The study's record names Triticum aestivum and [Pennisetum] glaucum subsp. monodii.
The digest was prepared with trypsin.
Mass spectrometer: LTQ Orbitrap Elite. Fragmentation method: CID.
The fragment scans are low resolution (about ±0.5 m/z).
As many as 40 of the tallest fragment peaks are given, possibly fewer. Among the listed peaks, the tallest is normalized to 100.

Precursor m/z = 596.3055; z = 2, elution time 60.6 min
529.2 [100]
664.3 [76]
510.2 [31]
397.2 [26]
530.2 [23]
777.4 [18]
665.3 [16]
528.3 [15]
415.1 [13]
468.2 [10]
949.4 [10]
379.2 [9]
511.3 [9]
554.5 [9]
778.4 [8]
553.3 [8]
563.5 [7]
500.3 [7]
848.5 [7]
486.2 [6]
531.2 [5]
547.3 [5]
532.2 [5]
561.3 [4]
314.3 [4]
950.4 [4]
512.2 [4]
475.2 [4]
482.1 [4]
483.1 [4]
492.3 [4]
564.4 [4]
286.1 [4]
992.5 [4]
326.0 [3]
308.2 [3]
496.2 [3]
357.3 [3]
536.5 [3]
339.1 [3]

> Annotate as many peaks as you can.
y4 = 496.2; y6 +AP = 664.3; y7 +L = 777.4; y8 +A = 848.5; y9 +T = 949.4; y9(2+) = 475.2; b4 = 415.1; b5 +L = 528.3; b4-18 = 397.2; b5-18 = 510.2; a5 = 500.3; b5-18 M+1 = 511.3; y6 M+1 = 665.3; y7 M+1 = 778.4; y9 M+1 = 950.4

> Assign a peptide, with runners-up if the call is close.
1. EITALAPSSM[+15.9949]R, almost certain, 99%

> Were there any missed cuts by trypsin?
Missed sites: 0.